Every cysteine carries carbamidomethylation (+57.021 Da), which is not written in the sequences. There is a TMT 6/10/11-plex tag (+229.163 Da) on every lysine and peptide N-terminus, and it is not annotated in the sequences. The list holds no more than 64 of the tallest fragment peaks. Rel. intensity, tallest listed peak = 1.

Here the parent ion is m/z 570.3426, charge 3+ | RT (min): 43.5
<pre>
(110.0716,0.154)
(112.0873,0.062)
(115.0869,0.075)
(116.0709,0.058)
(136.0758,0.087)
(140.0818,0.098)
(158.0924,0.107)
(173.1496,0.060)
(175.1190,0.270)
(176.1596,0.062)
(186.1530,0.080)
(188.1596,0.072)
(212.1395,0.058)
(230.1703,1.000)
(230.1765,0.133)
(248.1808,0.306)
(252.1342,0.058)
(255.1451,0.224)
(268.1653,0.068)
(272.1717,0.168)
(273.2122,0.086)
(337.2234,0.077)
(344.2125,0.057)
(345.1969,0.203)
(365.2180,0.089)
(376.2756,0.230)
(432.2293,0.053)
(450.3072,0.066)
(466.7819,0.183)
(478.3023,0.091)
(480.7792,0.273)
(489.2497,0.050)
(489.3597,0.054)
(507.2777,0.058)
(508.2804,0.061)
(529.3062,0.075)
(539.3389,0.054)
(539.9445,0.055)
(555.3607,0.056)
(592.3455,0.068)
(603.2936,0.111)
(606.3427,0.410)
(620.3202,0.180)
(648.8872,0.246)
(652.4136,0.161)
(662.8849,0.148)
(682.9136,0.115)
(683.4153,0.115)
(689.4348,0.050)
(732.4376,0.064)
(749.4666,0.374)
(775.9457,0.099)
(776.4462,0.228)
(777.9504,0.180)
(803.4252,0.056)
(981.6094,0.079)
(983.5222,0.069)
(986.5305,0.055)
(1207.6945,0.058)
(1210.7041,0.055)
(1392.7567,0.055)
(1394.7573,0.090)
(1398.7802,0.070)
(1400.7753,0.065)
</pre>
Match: DSGNKPPGLLPR
Certainty: 99%
Next best: -
PTMs: only the fixed ones | Error: +1.3 ppm | Matched intensity: 53% | Bonds covered: 11 of 11 | Organism: Homo sapiens | Neutral mass: 1708.006 Da
Identified fragments:
* 112.0873 = R-NH3 immonium
* 158.0924 = y1-NH3
* 175.1190 = y1
* 230.1703 = tag ion
* 252.1342 = internal PPG
* 255.1451 = y2-NH3
* 268.1653 = internal PGL
* 272.1717 = y2
* 345.1969 = b1
* 365.2180 = internal PPGL
* 432.2293 = b2
* 478.3023 = internal PPGLL
* 480.7792 = b5(2+)
* 489.2497 = b3
* 529.3062 = b6(2+)
* 555.3607 = y5
* 603.2936 = b4
* 606.3427 = b8(2+)
* 652.4136 = y6
* 662.8849 = b9(2+)
* 682.9136 = y11(2+)
* 683.4153 = y11(2+)+i
* 732.4376 = y7-NH3
* 749.4666 = y7

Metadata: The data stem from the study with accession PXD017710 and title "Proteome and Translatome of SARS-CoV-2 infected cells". The sample was prepared from Homo sapiens. Experimental condition: run type: fraction series; material: cells; fraction: 5. enzyme=trypsin. Mass spectrometer Q Exactive HF, fragmentation HCD.